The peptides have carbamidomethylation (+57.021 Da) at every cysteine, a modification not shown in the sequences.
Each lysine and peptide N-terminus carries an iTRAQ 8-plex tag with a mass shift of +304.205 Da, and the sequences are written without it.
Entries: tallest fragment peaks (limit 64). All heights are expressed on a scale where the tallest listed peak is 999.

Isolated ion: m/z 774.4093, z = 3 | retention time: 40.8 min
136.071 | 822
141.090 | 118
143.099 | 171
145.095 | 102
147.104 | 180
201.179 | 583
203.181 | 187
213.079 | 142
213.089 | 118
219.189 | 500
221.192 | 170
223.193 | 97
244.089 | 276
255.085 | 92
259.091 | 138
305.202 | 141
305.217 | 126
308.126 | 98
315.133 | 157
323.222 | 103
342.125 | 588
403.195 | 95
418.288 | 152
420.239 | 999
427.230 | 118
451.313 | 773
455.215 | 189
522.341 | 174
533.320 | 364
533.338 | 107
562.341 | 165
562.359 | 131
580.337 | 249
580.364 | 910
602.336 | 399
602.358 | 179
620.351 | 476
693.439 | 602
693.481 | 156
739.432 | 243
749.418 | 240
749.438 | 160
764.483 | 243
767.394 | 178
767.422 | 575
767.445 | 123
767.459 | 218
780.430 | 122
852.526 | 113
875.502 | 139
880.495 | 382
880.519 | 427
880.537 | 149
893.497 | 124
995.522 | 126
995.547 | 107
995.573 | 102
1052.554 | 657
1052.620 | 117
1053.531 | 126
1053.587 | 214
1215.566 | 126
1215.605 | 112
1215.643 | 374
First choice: DLSFLN[+0.9840]GYVDQAIEK
Est. probability: 99%
Lower-ranked matches: none found
PTMs: deamidation on N6
Formula: C91[13C]14H165N23[15N]2O33
Monoisotopic mass: 2320.2412 Da
Mass error: -15.1 ppm
Share of listed intensity explained: 44%
Cleavages seen: 12 of 14
Source protein: AP-4 complex subunit epsilon (Ahy_Scaffold1g107287, A0A444WV44)
Location: 634-648
Taxon: Arachis hypogaea
Measured neutral mass: 2320.206 Da
Fragment assignments:
136.071 | 822 "unknown"
141.090 | 118 "unknown"
143.099 | 171 "unknown"
145.095 | 102 "unknown"
147.104 | 180 "unknown"
201.179 | 583 "unknown"
203.181 | 187 "unknown"
213.079 | 142 "unknown"
213.089 | 118 "unknown"
219.189 | 500 "unknown"
221.192 | 170 "unknown"
223.193 | 97 "unknown"
244.089 | 276 "unknown"
255.085 | 92 "unknown"
259.091 | 138 "unknown"
305.202 | 141 "unknown"
305.217 | 126 "unknown"
308.126 | 98 "unknown"
315.133 | 157 "unknown"
323.222 | 103 "unknown"
342.125 | 588 "unknown"
403.195 | 95 "unknown"
418.288 | 152 "unknown"
420.239 | 999 "b1"
427.230 | 118 "unknown"
451.313 | 773 "y1"
455.215 | 189 "unknown"
522.341 | 174 "unknown"
533.320 | 364 "b2"
533.338 | 107 "unknown"
562.341 | 165 "unknown"
562.359 | 131 "y2-H2O"
580.337 | 249 "unknown"
580.364 | 910 "y2"
602.336 | 399 "b3-H2O"
602.358 | 179 "unknown"
620.351 | 476 "b3"
693.439 | 602 "y3"
693.481 | 156 "unknown"
739.432 | 243 "a4"
749.418 | 240 "b4-H2O"
749.438 | 160 "unknown"
764.483 | 243 "y4"
767.394 | 178 "unknown"
767.422 | 575 "b4"
767.445 | 123 "unknown"
767.459 | 218 "unknown"
780.430 | 122 "unknown"
852.526 | 113 "unknown"
875.502 | 139 "y5-NH3"
880.495 | 382 "unknown"
880.519 | 427 "b5"
880.537 | 149 "unknown"
893.497 | 124 "unknown"
995.522 | 126 "unknown"
995.547 | 107 "b6"
995.573 | 102 "unknown"
1052.554 | 657 "b7"
1052.620 | 117 "unknown"
1053.531 | 126 "unknown"
1053.587 | 214 "unknown"
1215.566 | 126 "unknown"
1215.605 | 112 "b8"
1215.643 | 374 "unknown"

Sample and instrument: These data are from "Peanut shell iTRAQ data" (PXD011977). Sample organism: Arachis hypogaea. Recorded for this sample: run type: fraction series; material: shell; extract: high-pH reversed-phase peptide fraction; itraq channels: mixed treatment conditions. Enzymatic digestion was performed using trypsin. Data were collected on TripleTOF 5600.